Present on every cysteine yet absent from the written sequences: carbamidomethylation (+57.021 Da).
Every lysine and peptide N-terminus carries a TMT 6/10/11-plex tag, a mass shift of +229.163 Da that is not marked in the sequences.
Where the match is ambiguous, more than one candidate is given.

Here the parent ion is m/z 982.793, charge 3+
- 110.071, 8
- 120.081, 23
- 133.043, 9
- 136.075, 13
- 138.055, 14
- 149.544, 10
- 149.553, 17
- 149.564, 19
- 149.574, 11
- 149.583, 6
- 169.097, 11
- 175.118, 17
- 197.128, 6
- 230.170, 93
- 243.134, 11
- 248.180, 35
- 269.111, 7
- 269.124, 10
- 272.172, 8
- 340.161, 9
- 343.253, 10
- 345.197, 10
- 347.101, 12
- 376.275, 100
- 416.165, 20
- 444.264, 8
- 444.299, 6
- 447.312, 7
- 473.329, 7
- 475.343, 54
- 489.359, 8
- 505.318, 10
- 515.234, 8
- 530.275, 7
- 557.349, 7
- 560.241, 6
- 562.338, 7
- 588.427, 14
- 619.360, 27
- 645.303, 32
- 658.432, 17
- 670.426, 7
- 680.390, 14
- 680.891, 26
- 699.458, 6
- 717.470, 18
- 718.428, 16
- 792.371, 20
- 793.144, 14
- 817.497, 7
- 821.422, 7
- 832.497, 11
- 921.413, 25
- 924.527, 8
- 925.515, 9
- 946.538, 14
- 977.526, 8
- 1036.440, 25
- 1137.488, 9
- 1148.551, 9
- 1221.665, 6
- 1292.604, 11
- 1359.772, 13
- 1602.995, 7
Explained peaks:
imm. F	120.08
imm. C(cam)	133.04
tag ion	230.17
int CGE	347.10
y1	376.28
y2	475.34
b4	530.28
y3	588.43
b5	645.30
y4-H2O	699.46
y4	717.47
b6	792.37
y5	832.50
b7	921.41
y6	946.54
b8	1036.44
b9	1137.49
y8	1221.67
Ranking:
  GGGEDFEDTCGELEFQNDEIVK | 99%
Modifications: only the fixed ones; Chemical formula: C120[13C]8H194N28[15N]2O47S; Intensity explained: 48%; Cleavages seen: 13 of 21; From protein: Sodium/calcium exchanger 1 (SLC8A1, A0A0B8RS96); Measured neutral mass: 2945.357 Da

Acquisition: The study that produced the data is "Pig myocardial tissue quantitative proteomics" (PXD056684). The sample is from Sus scrofa domesticus. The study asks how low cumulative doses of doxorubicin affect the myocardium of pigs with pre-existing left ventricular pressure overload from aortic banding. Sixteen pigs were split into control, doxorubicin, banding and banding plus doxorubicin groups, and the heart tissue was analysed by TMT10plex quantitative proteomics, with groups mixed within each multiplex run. Experimental condition: strain: Large White; material: myocardial tissue. Peptides were produced with trypsin as the protease. Setup: Orbitrap Fusion, HCD.